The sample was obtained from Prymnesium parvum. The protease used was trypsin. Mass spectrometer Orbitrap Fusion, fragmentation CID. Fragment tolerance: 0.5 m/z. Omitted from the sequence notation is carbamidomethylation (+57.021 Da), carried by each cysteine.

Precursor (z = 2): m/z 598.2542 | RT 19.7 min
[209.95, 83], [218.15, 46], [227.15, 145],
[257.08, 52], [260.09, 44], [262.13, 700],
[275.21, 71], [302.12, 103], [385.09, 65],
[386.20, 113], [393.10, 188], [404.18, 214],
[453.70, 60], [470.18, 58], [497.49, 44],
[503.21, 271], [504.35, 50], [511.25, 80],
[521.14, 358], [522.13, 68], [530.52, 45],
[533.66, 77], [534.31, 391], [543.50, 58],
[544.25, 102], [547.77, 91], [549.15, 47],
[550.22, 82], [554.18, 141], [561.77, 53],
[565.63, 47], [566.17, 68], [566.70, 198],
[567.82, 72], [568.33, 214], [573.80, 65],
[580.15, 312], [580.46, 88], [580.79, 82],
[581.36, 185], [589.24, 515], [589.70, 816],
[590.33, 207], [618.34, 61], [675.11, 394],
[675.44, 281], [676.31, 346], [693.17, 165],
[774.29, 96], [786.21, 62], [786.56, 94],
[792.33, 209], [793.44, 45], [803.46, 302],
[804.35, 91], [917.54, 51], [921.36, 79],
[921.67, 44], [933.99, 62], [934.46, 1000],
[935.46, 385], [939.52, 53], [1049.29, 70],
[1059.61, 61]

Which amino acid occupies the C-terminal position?
It is lysine (K).

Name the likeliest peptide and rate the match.
TCMQGDVEQK
Estimated confidence: confident, 99%

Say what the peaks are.
257.08,y2-H2O
262.13,b2
275.21,y2
386.20,y3-H2O
393.10,b3
404.18,y3
503.21,y4 or b4-H2O
521.14,b4
522.13,b4 M+1
547.77,y9++
550.22,a5
589.70,prec-H2O++
618.34,y5
675.11,y6
693.17,b6
774.29,b7-H2O
792.33,b7
793.44,b7 M+1
803.46,y7
804.35,y7 M+1
921.36,b8
934.46,y8
935.46,y8 M+1
1049.29,b9

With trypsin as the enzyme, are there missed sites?
None present.

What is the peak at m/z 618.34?
For m/z 618.34, the assignment is y5: the last 5 residues (DVEQK), charge 1+.

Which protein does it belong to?
Mitochondrial carrier protein (AB1Y20_020160, A0AB34JWA7), residues 208 to 217.

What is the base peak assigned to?
For m/z 934.46, the assignment is y8: the last 8 residues (MQGDVEQK), charge 1+.